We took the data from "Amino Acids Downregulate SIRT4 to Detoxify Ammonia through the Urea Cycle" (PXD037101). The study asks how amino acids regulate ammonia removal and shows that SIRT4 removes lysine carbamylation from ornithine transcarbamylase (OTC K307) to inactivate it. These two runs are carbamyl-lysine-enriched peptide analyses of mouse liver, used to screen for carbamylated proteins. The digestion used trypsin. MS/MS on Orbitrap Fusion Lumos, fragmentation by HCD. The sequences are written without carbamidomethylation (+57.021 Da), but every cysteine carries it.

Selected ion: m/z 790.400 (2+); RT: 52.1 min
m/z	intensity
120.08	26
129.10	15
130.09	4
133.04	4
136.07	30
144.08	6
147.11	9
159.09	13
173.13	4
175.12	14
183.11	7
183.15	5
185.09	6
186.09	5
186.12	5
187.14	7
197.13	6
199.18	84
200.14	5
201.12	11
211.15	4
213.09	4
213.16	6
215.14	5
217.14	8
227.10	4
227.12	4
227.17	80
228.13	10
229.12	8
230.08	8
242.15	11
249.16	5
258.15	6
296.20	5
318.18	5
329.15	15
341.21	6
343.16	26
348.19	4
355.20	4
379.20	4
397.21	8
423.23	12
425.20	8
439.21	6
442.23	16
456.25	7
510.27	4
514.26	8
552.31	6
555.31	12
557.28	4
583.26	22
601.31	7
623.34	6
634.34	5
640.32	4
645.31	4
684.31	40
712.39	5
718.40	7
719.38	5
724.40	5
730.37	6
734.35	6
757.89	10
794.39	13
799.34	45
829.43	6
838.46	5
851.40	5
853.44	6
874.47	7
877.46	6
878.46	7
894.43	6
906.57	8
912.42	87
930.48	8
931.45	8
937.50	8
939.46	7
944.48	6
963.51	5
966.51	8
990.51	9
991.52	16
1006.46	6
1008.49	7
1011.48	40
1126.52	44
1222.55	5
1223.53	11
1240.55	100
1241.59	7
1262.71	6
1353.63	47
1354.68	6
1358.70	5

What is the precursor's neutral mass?
1578.785 Da [(m/z − 1.00728) × 2].

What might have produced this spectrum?
LLINDVLDTCFEK (90%)

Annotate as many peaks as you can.
120.08  imm. F
129.10  y1-H2O
130.09  y1-NH3
133.04  imm. C(cam)
147.11  y1
199.18  a2
200.14  internal-IN-CO
201.12  internal-LD-CO
213.16  internal-VL
227.17  b2
228.13  internal-IN
229.12  internal-LD
230.08  internal-ND
258.15  y2-H2O
329.15  internal-NDV
343.16  internal-IND
423.23  y3
442.23  internal-INDV
456.25  internal-LIND
552.31  b5-NH3
583.26  y4
684.31  y5
799.34  y6
912.42  y7
1011.48  y8
1126.52  y9
1222.55  y10-H2O
1223.53  y10-NH3
1240.55  y10
1353.63  y11

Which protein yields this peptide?
Interferon-induced helicase C domain-containing protein 1 (Ifih1, Q8R5F7), residues 129 to 141.

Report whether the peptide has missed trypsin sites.
It has none.